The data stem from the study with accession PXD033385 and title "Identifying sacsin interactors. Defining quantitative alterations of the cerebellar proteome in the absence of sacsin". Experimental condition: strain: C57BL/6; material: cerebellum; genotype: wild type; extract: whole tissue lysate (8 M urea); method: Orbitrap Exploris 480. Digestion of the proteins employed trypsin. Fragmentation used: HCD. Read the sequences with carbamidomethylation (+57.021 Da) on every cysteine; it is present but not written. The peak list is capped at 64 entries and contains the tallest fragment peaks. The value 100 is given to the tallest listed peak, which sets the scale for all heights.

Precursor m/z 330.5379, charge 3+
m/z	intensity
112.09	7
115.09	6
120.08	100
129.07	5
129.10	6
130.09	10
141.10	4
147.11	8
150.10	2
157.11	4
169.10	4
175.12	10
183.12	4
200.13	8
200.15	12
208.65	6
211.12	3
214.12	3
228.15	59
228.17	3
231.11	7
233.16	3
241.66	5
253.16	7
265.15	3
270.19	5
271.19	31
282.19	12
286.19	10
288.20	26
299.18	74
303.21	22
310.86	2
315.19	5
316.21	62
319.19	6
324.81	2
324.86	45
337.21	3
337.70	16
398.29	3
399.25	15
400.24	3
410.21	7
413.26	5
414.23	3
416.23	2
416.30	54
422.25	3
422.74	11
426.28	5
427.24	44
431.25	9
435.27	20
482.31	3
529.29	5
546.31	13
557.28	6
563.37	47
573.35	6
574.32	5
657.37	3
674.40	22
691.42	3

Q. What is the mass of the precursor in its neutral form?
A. A neutral mass of 988.592 Da follows from (m/z − 1.00728) × 3.

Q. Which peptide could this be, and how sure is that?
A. RAAQFLRK
Chance of being right: 99%
Not ruled out: none

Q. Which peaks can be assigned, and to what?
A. y1 +K 147.11, y2 +R 303.21, y3 +L 416.30, y3++ 208.65, y4 +F 563.37, y4++ 282.19, y5 +Q 691.42, b2 +RA 228.15, b3 +A 299.18, b3++ 150.10, b4 +Q 427.24, b4++ 214.12, b7++ +FLR 422.25, y1-H2O 129.10, y1-NH3 130.09, y2-NH3 286.19, y3-H2O 398.29, y5-NH3 674.40, y5-NH3++ 337.70, b2-NH3 211.12, b4-NH3 410.21, b5-NH3 557.28, a2 200.15, a3 271.19, precursor-NH3+++ 324.86, internal-LR 270.19, R-NH3 immonium 112.09, F immonium 120.08

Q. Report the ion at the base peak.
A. The peak at m/z 120.08 comes from F immonium, that is, the immonium ion of phenylalanine.

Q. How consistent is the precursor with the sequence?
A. Calculated m/z: 330.5383; error: -1.2 ppm.

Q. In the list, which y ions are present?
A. y1, y2, y3, y4 and y5.

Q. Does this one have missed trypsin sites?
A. After R1 and R7; 2 in total.